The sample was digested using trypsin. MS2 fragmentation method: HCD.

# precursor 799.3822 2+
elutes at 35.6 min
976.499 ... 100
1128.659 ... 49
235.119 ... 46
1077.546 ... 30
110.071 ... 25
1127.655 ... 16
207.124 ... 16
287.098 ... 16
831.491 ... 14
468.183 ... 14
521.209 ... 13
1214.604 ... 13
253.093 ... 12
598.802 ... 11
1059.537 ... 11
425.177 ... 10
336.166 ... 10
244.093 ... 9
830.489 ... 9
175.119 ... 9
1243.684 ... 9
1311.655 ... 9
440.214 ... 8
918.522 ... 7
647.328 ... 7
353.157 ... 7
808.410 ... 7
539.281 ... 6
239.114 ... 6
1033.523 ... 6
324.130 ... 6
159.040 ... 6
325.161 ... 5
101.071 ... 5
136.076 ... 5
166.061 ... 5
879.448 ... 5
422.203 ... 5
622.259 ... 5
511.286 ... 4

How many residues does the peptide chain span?
Residues: 13.

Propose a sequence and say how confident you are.
[Carbamyl]-DQPHTPAWNAVYR
ID confidence: high, 99%

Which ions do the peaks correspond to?
y1 175.119, y6 808.410, y7 879.448, y8 976.499, y9 1077.546, y9^2 539.281, y10 1214.604, y11 1311.655, b1 159.040, b2 287.098, b4 521.209, b5 622.259, y9-18 1059.537, y10-18^2 598.802, y11-18^2 647.328, internal PH-28 207.124, internal PH 235.119, internal HT 239.114, internal PHT 336.166, immonium Q 101.071, immonium H 110.071, immonium Y 136.076

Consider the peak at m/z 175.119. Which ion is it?
The annotation at m/z 175.119 is y1, which stands for the last residue (R), charge 1+.

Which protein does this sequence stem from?
Cadherin-2 (CDH2, P19022), residues 409 to 421.